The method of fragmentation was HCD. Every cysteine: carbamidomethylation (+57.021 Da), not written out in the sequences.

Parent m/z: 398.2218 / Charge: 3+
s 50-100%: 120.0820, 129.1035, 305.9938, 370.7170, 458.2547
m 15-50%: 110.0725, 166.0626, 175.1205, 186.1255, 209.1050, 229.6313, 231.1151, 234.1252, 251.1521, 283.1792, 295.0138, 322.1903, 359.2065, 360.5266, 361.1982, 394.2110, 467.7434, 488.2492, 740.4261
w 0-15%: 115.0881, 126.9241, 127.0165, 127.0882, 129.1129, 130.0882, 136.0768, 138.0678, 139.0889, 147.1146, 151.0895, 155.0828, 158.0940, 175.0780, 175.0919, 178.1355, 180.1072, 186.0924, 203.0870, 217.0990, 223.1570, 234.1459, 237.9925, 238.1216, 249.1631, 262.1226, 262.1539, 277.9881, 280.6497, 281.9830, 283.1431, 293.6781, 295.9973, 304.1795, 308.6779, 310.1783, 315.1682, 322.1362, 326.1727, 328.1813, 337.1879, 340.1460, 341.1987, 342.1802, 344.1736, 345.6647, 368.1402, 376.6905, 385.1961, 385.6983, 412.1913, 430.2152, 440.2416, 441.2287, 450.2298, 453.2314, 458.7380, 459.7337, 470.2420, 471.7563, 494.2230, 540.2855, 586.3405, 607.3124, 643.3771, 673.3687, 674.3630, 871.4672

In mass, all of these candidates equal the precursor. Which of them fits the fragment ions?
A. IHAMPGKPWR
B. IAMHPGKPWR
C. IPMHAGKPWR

A, IHAMPGKPWR. Matched b and y ion counts: 15 for A, 13 for B and 11 for C.

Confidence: 99%
Marked peaks: 458.2547 is y3+ | 370.7170 is y6++ | 360.5266 is y9+++ | 322.1903 is b3+ | 251.1521 is b2+ | 740.4261 is y6+ | 229.6313 is y3++ | 361.1982 is y2+ | 175.1205 is y1+ | 110.0725 is imm(H) | 283.1792 is internal PGK | 540.2855 is y9++ | 453.2314 is b4+ | 340.1460 is internal HAM | 223.1570 is a2+ | 441.2287 is y3-NH3+ | 871.4672 is y7+ | 643.3771 is y5+ | 344.1736 is y2-NH3+ | 129.1129 is imm(R) | 607.3124 is b6+ | 471.7563 is y8++ | 440.2416 is y3-H2O+ | 158.0940 is y1-NH3+ | 293.6781 is y4++ | 304.1795 is b3-H2O+